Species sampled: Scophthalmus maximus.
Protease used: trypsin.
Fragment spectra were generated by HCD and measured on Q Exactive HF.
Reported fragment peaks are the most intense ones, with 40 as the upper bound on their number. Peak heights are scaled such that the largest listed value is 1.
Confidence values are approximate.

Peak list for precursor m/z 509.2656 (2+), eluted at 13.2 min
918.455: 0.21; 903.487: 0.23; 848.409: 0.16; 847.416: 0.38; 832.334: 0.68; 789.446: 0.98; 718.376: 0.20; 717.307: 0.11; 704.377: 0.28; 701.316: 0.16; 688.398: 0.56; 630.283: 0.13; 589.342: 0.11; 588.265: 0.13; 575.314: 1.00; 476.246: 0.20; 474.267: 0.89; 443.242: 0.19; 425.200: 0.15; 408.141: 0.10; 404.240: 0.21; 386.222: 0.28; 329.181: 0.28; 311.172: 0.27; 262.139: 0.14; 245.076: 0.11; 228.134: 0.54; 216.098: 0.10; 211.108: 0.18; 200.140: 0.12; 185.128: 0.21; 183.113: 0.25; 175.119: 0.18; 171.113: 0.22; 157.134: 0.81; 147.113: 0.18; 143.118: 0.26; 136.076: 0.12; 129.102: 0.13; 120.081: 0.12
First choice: VAEELATER
Confidence: high, 90%
Modifications: none | Calculated monoisotopic mass: 1016.5138 Da | Error: +2.8 ppm | Explained intensity: 14% | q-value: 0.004 | Termini: one end was not made by the enzyme | Residues whose order the peaks leave open: E4-L5, A6-E8
Identified fragments:
175.119: y1
476.246: y4
718.376: y6
847.416: y7
918.455: y8
171.113: b2
143.118: a2